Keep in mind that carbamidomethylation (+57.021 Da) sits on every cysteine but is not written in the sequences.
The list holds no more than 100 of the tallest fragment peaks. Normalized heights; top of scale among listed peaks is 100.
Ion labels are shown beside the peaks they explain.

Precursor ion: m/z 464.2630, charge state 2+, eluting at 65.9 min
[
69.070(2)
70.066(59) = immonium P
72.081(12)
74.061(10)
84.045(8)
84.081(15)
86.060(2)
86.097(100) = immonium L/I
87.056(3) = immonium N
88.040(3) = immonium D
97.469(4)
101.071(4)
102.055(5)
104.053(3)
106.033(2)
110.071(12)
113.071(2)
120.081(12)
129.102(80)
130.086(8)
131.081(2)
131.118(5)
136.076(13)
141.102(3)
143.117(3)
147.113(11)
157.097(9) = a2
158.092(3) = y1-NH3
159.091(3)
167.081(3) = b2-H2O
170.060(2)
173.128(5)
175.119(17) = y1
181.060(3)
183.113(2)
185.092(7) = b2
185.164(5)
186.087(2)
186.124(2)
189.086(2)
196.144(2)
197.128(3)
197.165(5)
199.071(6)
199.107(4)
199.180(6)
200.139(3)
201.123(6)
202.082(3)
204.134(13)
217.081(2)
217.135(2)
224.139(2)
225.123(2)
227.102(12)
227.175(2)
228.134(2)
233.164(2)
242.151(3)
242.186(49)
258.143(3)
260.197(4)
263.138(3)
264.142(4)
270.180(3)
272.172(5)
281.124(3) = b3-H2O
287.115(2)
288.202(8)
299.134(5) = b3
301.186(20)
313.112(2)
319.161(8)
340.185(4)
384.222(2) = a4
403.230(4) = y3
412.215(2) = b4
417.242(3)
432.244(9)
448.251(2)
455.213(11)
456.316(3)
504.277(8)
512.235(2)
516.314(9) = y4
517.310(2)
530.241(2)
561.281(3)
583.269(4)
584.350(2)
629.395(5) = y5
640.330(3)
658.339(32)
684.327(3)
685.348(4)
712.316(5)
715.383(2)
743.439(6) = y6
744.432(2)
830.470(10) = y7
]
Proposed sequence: PSNILLDR
Est. probability: 0.80

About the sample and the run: Source organism: Mus musculus. Sample conditions: genotype: wild type. Cleaved with trypsin. Instrument: Q Exactive Plus (fragmentation by HCD).